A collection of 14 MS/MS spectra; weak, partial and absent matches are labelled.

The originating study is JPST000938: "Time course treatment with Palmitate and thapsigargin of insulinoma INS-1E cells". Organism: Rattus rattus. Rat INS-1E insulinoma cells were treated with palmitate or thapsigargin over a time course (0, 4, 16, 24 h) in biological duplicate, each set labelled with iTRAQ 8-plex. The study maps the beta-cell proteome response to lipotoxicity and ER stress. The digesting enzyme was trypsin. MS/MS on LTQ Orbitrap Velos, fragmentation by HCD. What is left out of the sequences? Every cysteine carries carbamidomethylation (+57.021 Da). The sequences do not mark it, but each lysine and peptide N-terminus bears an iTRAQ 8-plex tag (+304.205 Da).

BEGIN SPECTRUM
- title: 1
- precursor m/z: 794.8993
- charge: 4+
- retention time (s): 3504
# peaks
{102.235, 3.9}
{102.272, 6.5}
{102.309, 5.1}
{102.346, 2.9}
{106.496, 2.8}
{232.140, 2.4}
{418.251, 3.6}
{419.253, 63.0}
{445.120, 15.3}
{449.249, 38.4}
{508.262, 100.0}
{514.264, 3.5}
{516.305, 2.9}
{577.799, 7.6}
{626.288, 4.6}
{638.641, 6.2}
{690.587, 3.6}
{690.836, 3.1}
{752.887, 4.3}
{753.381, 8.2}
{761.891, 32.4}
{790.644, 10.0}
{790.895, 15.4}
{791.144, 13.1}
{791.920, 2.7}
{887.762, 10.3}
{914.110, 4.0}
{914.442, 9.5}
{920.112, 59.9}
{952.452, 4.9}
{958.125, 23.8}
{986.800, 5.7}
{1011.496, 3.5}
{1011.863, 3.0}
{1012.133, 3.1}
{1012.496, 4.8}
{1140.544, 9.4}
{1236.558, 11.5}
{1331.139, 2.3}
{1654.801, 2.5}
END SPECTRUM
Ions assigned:
y14+++	508.262
b1	419.253
y25+++	920.112
y8++	449.249
y14++	761.891
parent-NH3++++ 13C	790.895
parent-NH3++++ 13C2	791.144
y24+++	887.762
parent-NH3++++	790.644
b18++	1140.544
y14-NH3++	753.381
y11++	577.799
y17+++	638.641
internal PRDAAD	626.288
y14-H2O++	752.887
b2	516.305
b12	1654.801
y2	232.140
y24++	1331.139
Proposed peptide: NPPGFAFVEFEDPRDAADAVRELD(-18.01)GR, less likely, 25%; or NPPGFAFVEFEDPRDAADAVRE(-18.01)LDGR, less likely, 10%
The doubt is over which residue is modified.
Neutral mass: 3175.568 Da

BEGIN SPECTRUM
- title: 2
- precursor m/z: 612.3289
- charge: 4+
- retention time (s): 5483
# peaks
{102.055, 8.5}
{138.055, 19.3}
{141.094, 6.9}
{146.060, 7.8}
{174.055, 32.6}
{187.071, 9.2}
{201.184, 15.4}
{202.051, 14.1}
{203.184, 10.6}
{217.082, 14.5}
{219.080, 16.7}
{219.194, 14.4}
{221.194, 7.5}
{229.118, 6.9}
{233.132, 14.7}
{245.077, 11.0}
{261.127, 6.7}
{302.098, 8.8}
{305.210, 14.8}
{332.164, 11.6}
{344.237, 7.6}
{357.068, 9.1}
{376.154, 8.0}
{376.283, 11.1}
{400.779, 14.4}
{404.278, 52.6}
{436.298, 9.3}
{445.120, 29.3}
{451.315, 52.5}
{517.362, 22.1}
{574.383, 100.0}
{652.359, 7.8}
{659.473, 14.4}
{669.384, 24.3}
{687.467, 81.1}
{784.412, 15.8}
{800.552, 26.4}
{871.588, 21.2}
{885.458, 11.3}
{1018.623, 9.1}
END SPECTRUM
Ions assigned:
b3	574.383
b4	687.467
b1	404.278
y1	451.315
b5	800.552
y2	669.384
b2	517.362
b6	871.588
internal AM(+15.99)	219.080
y3	784.412
whole tag	305.210
internal M(+15.99)I-CO	233.132
internal TD	217.082
a4	659.473
internal LAM(+15.99)	332.164
y4	885.458
a1	376.283
internal DE	245.077
internal EG	187.071
b7	1018.623
internal DEG	302.098
imm E	102.055
internal M(+15.99)ID	376.154
y2-NH3	652.359
internal ID	229.118
internal M(+15.99)I	261.127
Proposed peptide: VLGILAM(+15.99)IDEGETDW(+31.99)K, highly likely, 90%
Theoretical neutral mass: 2445.2923 Da
Backbone bonds with an ion: 11 of 15
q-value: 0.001
From protein: inorganic diphosphatase (Ppa1, Q499R7)
Location: 182-197
Neutral mass: 2445.286 Da

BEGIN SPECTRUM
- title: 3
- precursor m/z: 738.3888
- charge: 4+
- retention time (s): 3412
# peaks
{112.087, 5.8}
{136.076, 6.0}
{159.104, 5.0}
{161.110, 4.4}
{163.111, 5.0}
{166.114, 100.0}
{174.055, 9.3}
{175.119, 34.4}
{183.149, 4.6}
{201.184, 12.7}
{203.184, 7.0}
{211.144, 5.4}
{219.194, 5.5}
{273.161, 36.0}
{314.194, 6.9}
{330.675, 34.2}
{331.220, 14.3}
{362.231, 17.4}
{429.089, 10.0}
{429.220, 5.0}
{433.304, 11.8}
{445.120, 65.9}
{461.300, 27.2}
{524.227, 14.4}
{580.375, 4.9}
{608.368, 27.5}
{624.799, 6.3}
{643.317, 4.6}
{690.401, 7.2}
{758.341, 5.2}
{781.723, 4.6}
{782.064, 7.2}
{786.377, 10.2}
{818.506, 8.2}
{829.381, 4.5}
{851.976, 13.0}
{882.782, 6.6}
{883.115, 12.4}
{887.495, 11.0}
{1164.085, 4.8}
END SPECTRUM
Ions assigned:
y2++	166.114
y4++	273.161
y1	175.119
y5++	330.675
b3	608.368
b2	461.300
b1	362.231
y8-NH3++	524.227
y2	331.220
b12++	851.976
a2	433.304
b13++	887.495
y13++	786.377
b5	818.506
y19+++ 13C	782.064
b9++	690.401
y2-NH3	314.194
y10++	624.799
imm Y	136.076
imm R-NH3	112.087
internal PL	211.144
y6-NH3	758.341
y3-NH3	429.220
a3	580.375
y5-NH3	643.317
internal PL-CO	183.149
y19+++	781.723
y7-NH3	829.381
Proposed peptide: GVFPLLYREPPEAIW(+31.99)ADDVDRR, highly likely, 85%
Theoretical neutral mass: 2949.5292 Da
Backbone bonds with an ion: 11 of 21
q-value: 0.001
From protein: Pyruvate kinase PKLR (Pklr, P12928)
Location: 511-532
Neutral mass: 2949.526 Da

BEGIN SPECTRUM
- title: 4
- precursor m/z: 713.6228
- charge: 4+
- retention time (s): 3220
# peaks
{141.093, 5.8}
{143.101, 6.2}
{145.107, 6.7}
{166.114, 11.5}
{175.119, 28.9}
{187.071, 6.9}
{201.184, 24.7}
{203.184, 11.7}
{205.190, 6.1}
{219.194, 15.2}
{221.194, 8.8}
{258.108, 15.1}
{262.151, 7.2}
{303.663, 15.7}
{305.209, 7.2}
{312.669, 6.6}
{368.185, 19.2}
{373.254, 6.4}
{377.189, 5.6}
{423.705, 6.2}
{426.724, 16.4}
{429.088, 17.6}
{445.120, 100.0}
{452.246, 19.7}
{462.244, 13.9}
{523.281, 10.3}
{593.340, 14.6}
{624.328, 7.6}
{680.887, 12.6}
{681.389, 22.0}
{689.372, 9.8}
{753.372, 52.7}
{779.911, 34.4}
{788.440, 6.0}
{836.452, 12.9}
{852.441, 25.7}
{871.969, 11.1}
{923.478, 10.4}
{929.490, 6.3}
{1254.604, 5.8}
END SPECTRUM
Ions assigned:
b4	753.372
y10++	779.911
y1	175.119
b5	852.441
b1	452.246
internal AAD	258.108
y5	593.340
y11++	836.452
y12++	871.969
b6	923.478
b2	523.281
b4-CH4SO	689.372
b3	624.328
whole tag	305.209
y3	373.254
y13++	929.490
b5-CH4SO	788.440
Proposed peptide: M(+15.99)ATEVAADALGEEW(+31.99)KGYVVR, highly likely, 85%
Theoretical neutral mass: 2850.4683 Da
Backbone bonds with an ion: 13 of 19
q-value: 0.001
Neutral mass: 2850.462 Da

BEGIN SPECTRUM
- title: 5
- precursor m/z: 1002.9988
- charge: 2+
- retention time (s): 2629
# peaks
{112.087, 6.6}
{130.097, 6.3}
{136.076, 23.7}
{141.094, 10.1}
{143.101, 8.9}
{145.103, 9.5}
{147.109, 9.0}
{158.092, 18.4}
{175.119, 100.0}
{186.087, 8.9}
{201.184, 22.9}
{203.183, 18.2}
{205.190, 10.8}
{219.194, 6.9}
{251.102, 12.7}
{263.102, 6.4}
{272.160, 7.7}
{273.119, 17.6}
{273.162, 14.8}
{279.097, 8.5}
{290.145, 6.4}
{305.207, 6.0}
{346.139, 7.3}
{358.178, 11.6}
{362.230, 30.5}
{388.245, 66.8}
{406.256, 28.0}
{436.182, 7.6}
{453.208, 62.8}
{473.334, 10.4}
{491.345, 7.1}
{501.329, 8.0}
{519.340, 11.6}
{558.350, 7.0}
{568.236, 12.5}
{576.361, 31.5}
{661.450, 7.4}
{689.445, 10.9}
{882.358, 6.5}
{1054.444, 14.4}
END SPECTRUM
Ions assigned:
y1	175.119
y3	453.208
b3	576.361
b1	406.256
imm Y	136.076
y1-NH3	158.092
y2-NH3	273.119
y9	1054.444
internal DY-CO	251.102
y4	568.236
b2	519.340
b4	689.445
internal GQ	186.087
internal DY	279.097
b2-H2O	501.329
y3-NH3	436.182
a4	661.450
a2	491.345
b3-H2O	558.350
imm R-NH3	112.087
y7	882.358
y2	290.145
internal FD	263.102
whole tag	305.207
Proposed peptide: TLGLFDTAGQEDYDR, highly likely, 90%
Theoretical neutral mass: 2003.9743 Da
Backbone bonds with an ion: 10 of 14
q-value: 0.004
From protein: Cell division control protein 42 homolog (Cdc42, Q8CFN2)
Location: 52-66
Neutral mass: 2003.983 Da

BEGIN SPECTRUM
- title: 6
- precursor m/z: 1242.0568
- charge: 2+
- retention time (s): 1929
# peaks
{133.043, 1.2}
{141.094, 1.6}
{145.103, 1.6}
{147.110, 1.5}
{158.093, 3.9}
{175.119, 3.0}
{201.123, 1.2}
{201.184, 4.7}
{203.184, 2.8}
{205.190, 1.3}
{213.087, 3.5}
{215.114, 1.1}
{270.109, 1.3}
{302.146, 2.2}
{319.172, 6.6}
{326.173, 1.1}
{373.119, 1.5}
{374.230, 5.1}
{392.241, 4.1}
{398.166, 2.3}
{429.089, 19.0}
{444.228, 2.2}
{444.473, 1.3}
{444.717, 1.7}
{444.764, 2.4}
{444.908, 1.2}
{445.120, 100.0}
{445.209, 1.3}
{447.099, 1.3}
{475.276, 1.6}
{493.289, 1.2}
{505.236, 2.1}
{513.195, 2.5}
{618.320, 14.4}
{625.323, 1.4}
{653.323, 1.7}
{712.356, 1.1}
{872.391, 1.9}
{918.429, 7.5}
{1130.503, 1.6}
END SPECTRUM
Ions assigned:
y6	618.320
y9	918.429
y3	319.172
b1	392.241
y1-NH3	158.093
y1	175.119
internal PN(+0.98)GQD	513.195
internal QPN(+0.98)G	398.166
y3-NH3	302.146
y5	505.236
y16++	872.391
b3	653.323
b2-H2O	475.276
y11	1130.503
internal CPD	373.119
a3	625.323
internal PN(+0.98)G	270.109
b2	493.289
imm C(cam)	133.043
internal PDL	326.173
y2-NH3	215.114
Proposed peptide: STCSCPDLQPN(+0.98)GQDLGESGR, highly likely, 90%
Theoretical neutral mass: 2482.1007 Da
Backbone bonds with an ion: 10 of 19
From protein: Nardilysin (Nrdc, P47245)
Location: 57-76
Neutral mass: 2482.099 Da

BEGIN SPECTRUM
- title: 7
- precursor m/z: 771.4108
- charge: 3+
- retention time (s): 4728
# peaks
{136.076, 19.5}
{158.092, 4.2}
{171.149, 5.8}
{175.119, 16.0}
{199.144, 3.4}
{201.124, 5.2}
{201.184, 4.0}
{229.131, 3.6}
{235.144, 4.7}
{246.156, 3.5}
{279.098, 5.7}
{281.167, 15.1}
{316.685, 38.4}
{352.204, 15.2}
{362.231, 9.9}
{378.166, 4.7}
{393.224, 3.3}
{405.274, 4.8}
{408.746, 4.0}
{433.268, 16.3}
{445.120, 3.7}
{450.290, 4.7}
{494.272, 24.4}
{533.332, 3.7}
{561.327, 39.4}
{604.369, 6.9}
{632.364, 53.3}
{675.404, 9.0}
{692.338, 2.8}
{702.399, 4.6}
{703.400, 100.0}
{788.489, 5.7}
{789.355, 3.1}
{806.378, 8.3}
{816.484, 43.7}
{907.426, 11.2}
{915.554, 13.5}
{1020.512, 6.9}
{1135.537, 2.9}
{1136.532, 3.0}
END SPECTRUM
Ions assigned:
b5	703.400
b4	632.364
b6	816.484
b3	561.327
y4	494.272
imm Y	136.076
b2	433.268
y1	175.119
b7	915.554
y8	907.426
b1	362.231
a5	675.404
y7	806.378
a4	604.369
y9	1020.512
internal VV-CO	171.149
a6	788.489
internal YD	279.098
a2	405.274
internal VYD	378.166
y1-NH3	158.092
a3	533.332
y2-NH3	229.131
y2	246.156
internal VV	199.144
y3	393.224
y7-NH3	789.355
y10 13C	1136.532
y10	1135.537
y6	692.338
Proposed peptide: GAQAAIVVYDITNT(-18.01)DTFAR, about even, 45%; or GAQAAIVVYDITNTD(-18.01)TFAR, about even, 40%
The doubt is over which residue is modified.
Neutral mass: 2311.211 Da

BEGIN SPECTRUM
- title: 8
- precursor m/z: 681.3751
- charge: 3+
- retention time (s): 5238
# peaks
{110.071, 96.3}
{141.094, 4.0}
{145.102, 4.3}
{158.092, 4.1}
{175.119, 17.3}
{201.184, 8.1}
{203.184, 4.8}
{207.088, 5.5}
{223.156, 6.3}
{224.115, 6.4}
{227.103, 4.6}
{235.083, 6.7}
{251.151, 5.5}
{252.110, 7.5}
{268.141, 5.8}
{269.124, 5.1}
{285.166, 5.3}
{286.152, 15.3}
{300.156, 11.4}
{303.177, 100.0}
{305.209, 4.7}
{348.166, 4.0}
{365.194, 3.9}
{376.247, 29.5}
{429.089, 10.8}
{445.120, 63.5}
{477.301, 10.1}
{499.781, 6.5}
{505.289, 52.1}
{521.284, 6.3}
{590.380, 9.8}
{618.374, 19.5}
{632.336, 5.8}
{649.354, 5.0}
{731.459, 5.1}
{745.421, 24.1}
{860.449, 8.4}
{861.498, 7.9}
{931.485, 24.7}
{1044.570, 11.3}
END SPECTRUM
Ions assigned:
y2	303.177
imm H	110.071
b2	505.289
b1	376.247
y8	931.485
y6	745.421
b3	618.374
y1	175.119
y2-NH3	286.152
internal LAD	300.156
y9	1044.570
a2	477.301
a3	590.380
y7	860.449
b6++	499.781
y5	632.336
y2-H2O	285.166
b4	731.459
b9++	649.354
whole tag	305.209
y1-NH3	158.092
Proposed peptide: AEIINH(+15.99)LADLLTDQR, about even, 55%
Neutral mass: 2041.103 Da

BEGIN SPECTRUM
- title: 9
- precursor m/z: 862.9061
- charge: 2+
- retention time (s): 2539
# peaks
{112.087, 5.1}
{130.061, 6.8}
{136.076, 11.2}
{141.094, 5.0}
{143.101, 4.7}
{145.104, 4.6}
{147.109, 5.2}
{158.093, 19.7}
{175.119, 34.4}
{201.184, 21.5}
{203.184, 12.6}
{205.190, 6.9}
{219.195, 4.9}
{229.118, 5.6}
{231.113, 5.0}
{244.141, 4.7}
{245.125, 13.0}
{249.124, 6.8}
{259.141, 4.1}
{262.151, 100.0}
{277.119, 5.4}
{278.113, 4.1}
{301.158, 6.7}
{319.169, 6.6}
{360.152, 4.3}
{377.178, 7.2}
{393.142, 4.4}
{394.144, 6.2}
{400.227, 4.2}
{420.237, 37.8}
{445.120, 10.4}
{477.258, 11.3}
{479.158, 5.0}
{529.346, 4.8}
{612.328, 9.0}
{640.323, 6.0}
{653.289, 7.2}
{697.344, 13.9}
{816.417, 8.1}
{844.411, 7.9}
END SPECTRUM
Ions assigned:
y2	262.151
b1	420.237
y1	175.119
y1-NH3	158.093
b4	697.344
y2-NH3	245.125
b2	477.258
imm Y	136.076
a3	612.328
a5	816.417
b5	844.411
y3	377.178
y5	653.289
internal EF-CO	249.124
b3	640.323
internal VE	229.118
internal EF	277.119
imm R-NH3	112.087
y2-H2O	244.141
y3-NH3	360.152
internal GYG	278.113
Proposed peptide: N(+0.98)GYGFVEFEDSR, almost certain, 99%
Theoretical neutral mass: 1723.7996 Da
Backbone bonds with an ion: 9 of 11
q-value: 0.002
From protein: Serine/arginine-rich splicing factor 6 (Srsf6, G3V6S8)
Location: 35-46
Neutral mass: 1723.798 Da

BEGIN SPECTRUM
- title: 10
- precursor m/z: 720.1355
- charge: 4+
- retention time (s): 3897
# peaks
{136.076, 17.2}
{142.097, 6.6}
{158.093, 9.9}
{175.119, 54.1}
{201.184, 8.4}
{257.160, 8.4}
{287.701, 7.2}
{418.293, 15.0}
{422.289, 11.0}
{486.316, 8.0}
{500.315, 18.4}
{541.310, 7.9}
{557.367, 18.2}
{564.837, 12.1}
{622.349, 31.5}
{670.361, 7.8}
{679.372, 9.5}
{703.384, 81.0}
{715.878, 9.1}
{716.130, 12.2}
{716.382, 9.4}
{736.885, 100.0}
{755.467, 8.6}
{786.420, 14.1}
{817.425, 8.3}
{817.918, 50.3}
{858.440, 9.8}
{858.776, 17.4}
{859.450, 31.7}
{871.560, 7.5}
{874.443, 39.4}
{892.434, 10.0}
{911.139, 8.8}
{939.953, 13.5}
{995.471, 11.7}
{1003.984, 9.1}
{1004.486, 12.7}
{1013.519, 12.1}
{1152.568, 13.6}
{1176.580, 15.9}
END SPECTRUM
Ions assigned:
b11++	736.885
y12++	703.384
y1	175.119
y15++	817.918
y8	874.443
b8++	622.349
b6++	500.315
b2-NH3	557.367
imm Y	136.076
y10-NH3	1176.580
b1	418.293
b12++	786.420
y21++	1152.568
y17++	939.953
y18++ 13C	1004.486
parent-NH3++++ 13C	716.130
y9-NH3	1013.519
b7++	564.837
y18-NH3++	995.471
y1-NH3	158.093
b10++	679.372
parent-NH3++++ 13C2	716.382
parent-NH3++++	715.878
y18++	1003.984
b4-NH3	755.467
y2-NH3	257.160
y7	817.425
y5	541.310
b5	871.560
b2++	287.701
Proposed peptide: IRPTVQEDGGDVIYRGFED(-18.01)GIVR, more likely than not, 80%
Neutral mass: 2876.513 Da

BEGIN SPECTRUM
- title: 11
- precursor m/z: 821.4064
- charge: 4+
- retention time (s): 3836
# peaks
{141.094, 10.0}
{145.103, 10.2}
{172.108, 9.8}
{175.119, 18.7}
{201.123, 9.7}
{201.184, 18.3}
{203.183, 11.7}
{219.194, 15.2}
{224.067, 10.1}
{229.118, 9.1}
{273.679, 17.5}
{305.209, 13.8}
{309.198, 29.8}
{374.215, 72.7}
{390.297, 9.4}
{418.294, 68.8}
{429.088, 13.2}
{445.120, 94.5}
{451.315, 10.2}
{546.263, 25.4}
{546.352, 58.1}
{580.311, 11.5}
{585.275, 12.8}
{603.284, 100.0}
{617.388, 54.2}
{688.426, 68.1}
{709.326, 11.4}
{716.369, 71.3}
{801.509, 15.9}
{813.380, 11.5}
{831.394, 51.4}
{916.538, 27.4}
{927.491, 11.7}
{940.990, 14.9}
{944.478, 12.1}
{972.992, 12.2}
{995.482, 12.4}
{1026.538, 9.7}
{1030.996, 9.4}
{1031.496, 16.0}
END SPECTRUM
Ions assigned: no ion series assigned
Proposed peptide: unidentified
Neutral mass: 3281.596 Da

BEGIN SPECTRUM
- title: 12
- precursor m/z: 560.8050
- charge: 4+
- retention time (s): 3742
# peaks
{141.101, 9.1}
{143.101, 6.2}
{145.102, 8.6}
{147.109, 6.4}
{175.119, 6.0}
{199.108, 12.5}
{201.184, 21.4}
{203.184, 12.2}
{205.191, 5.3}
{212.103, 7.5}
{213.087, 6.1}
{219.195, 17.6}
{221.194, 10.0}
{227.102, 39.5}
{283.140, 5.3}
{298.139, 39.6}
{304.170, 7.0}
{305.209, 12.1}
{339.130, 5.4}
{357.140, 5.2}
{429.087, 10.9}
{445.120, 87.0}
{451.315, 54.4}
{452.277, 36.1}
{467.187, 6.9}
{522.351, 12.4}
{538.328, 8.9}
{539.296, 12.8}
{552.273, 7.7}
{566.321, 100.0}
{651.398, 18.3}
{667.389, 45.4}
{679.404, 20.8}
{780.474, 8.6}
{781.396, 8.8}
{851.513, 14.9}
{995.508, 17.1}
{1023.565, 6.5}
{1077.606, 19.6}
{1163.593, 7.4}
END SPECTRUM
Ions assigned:
b2	566.321
y1	451.315
y3	667.389
internal APE	298.139
internal PE	227.102
b1	452.277
b3	679.404
y7	1077.606
b7	995.508
y5	851.513
internal PE-CO	199.108
whole tag	305.209
a2	538.328
y13++	781.396
y4	780.474
internal GGP	212.103
b9	1163.593
internal GGPA	283.140
Proposed peptide: FNISN(+0.98)GGPAPEAITDK, highly likely, 90%
Theoretical neutral mass: 2239.1946 Da
Backbone bonds with an ion: 9 of 15
From protein: Phosphoglucomutase-1 (Pgm1, P38652)
Location: 131-146
Neutral mass: 2239.191 Da

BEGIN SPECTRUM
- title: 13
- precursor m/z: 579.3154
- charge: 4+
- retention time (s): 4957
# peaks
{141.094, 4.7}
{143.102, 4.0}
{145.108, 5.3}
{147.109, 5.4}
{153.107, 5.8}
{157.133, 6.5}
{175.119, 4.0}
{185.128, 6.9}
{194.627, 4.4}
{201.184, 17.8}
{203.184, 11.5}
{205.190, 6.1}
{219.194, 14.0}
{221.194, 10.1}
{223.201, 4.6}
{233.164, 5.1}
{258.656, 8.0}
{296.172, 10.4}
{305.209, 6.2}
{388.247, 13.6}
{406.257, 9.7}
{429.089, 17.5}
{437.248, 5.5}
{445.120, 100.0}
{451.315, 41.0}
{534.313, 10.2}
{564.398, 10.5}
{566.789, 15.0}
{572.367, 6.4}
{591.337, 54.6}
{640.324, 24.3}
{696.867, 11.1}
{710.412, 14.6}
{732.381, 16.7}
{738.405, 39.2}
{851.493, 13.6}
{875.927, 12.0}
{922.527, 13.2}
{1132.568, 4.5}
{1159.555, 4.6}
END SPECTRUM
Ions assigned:
b3	591.337
y1	451.315
b4	738.405
y9++	640.324
y11++	732.381
y8++	566.789
a4	710.412
b5	851.493
b6	922.527
y10++	696.867
y2	564.398
b2	534.313
b1	406.257
internal LA	185.128
internal LA-CO	157.133
whole tag	305.209
y8	1132.568
Proposed peptide: TQGFLALFSGDTGEIK, carrying a sodium ion in place of a proton (+21.982 Da) at an undetermined site, highly likely, 90%
From protein: RuvB-like helicase (Ruvbl2, A0A8I6AAZ0)
Location: 251-266
Neutral mass: 2313.232 Da

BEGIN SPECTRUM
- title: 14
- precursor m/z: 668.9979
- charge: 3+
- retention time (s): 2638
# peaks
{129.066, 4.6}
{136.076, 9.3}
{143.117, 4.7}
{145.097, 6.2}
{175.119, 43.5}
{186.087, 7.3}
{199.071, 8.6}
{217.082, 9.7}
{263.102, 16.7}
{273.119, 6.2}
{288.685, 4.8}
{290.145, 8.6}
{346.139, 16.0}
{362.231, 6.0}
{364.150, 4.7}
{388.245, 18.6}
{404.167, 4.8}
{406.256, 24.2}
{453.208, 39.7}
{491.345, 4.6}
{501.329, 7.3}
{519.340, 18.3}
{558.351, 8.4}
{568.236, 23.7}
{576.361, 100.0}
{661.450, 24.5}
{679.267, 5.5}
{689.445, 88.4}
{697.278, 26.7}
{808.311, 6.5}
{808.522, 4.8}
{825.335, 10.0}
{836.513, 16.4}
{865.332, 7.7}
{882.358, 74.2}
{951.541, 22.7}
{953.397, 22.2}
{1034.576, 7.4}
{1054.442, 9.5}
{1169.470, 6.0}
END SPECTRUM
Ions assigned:
b3	576.361
b4	689.445
y7	882.358
y1	175.119
y3	453.208
y5	697.278
a4	661.450
b1	406.256
y4	568.236
b6	951.541
y8	953.397
b2	519.340
internal FD	263.102
b5	836.513
internal FDT-H2O	346.139
y6	825.335
internal DT	217.082
y9	1054.442
imm Y	136.076
internal DT-H2O	199.071
y2	290.145
b3-H2O	558.351
y7-NH3	865.332
b7-H2O	1034.576
b2-H2O	501.329
internal GQ	186.087
y6-NH3	808.311
y2-NH3	273.119
y10	1169.470
y5-H2O	679.267
y6-H2O++	404.167
a5	808.522
internal FDT	364.150
a2	491.345
internal AG	129.066
Proposed peptide: TLGLFDTAGQEDYDR, almost certain, 99%
Theoretical neutral mass: 2003.9743 Da
Backbone bonds with an ion: 14 of 14
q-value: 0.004
From protein: Cell division control protein 42 homolog (Cdc42, Q8CFN2)
Location: 52-66
Neutral mass: 2003.972 Da